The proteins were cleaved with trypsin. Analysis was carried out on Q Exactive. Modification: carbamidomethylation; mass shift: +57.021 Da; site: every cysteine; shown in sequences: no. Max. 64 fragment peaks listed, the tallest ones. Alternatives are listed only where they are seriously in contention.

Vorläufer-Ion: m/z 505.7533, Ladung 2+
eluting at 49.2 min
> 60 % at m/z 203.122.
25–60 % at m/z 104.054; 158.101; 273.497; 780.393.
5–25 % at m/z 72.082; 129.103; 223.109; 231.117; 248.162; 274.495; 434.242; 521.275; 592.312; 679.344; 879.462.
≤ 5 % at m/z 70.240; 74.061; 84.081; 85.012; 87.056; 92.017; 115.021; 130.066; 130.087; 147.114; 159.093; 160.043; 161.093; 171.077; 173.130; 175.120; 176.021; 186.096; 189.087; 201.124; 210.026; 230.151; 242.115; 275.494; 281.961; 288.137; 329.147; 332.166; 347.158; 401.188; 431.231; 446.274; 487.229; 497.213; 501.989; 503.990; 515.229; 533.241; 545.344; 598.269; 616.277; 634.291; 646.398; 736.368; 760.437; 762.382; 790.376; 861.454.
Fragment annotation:
- 147.114: y1
- 248.162: y2
- 434.242: y3
- 521.275: y4
- 592.312: y5
- 679.344: y6
- 780.393: y7
- 879.462: y8
- 231.117: b2
- 332.166: b3
- 129.103: y1-H2O
- 130.087: y1-NH3
- 230.151: y2-H2O
- 762.382: y7-H2O
- 861.454: y8-H2O
- 431.231: y8-H2O++
- 401.188: b4-H2O
- 203.122: a2
- 161.093: internal TS-CO
- 171.077: internal TS-H2O
- 173.130: internal VT-CO
- 189.087: internal TS
- 201.124: internal VT
- 288.137: internal WT
- 347.158: internal TSAS
- 72.082: immonium V
- 74.061: immonium T
- 84.081: immonium K-NH3
- 104.054: immonium M
- 159.093: immonium W
ID: MVTSASWTK
Posterior probability: 99%
Precursor error: +1.8 ppm | Share of listed intensity explained: 72% | Bonds covered: 8 of 8 | Neutral mass: 1009.492 Da | Order not fixed by the main ion series: none